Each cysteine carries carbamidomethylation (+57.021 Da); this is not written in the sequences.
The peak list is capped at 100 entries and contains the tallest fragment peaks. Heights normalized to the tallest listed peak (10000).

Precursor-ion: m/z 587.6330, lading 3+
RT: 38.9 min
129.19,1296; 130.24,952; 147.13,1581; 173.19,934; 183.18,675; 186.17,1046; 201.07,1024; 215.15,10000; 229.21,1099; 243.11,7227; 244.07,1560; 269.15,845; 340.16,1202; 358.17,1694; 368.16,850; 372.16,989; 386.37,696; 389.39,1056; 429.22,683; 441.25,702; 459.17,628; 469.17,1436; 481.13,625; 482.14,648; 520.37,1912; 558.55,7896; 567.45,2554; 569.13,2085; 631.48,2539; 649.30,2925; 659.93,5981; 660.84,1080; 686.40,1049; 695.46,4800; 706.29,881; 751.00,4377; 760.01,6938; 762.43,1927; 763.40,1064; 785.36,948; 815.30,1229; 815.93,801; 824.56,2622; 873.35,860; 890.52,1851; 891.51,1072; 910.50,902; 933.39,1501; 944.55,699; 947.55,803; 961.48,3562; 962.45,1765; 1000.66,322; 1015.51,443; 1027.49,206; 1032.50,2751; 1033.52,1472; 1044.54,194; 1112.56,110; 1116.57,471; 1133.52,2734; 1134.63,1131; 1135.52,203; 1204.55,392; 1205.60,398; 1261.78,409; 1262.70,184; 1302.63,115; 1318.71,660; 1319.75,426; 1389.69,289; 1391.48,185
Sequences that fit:
* LEEAGGATAAQIEMNKK (prob. 99%)
PTMs: none | Stretches of unproven order: M14-K16
Ions assigned:
  147.13 y1
  215.15 a2
  243.11 b2
  372.16 b3
  481.13 y8²⁺
  482.14 b5-H2O
  520.37 y4
  567.45 y10²⁺
  631.48 y12²⁺
  649.30 y5
  659.93 y13²⁺
  695.46 y14²⁺
  751.00 y15-H2O²⁺
  760.01 y15²⁺
  762.43 y6
  763.40 y6 13C
  824.56 y16²⁺
  873.35 y7-NH3
  890.52 y7
  891.51 y7 13C
  944.55 y8-NH3
  961.48 y8
  962.45 y8 13C
  1015.51 y9-NH3
  1032.50 y9
  1033.52 y9 13C
  1112.56 b12
  1116.57 y10-NH3
  1133.52 y10
  1134.63 y10 13C
  1204.55 y11
  1261.78 y12
  1262.70 y12 13C
  1318.71 y13
  1319.75 y13 13C
  1389.69 y14

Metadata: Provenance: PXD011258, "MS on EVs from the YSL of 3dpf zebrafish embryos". This sample is of Danio rerio origin. Conditions of this sample: material: extracellular vesicles. For digestion, trypsin was used. The fragmentation method was HCD, and the measurements were made on LTQ Orbitrap. Low-resolution MS/MS; allow 0.5 m/z on fragment masses.